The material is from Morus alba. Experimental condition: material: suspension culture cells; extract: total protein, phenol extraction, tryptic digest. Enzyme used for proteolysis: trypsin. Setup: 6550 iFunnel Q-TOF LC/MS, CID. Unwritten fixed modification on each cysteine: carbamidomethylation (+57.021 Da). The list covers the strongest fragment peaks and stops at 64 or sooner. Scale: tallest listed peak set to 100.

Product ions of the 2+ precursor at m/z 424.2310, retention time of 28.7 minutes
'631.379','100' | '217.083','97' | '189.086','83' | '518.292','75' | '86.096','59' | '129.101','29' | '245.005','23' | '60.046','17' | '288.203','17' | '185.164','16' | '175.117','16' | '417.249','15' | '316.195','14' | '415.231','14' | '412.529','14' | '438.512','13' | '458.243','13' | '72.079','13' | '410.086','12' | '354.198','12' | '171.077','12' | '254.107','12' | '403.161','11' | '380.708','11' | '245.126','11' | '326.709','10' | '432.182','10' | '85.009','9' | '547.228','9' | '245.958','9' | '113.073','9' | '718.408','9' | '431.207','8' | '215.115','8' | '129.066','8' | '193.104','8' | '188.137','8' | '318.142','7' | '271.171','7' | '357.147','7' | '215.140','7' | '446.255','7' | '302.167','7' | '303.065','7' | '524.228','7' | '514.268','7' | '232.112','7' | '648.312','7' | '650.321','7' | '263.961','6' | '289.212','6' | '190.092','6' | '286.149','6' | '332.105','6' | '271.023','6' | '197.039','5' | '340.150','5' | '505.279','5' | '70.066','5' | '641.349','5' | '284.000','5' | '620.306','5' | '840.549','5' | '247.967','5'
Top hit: SEITELR
Reliability: 0.90
Mods: none; Explained intensity: 53%; Order not fixed by the main ion series: none
Annotation: 86.096 -> L/I immonium | 175.117 -> y1 | 189.086 -> a2 | 215.140 -> internal-IT | 217.083 -> b2 | 288.203 -> y2 | 302.167 -> a3 | 316.195 -> y5++ | 380.708 -> y6++ | 415.231 -> precursor-H2O++ | 417.249 -> y3 | 431.207 -> b4 | 518.292 -> y4 | 631.379 -> y5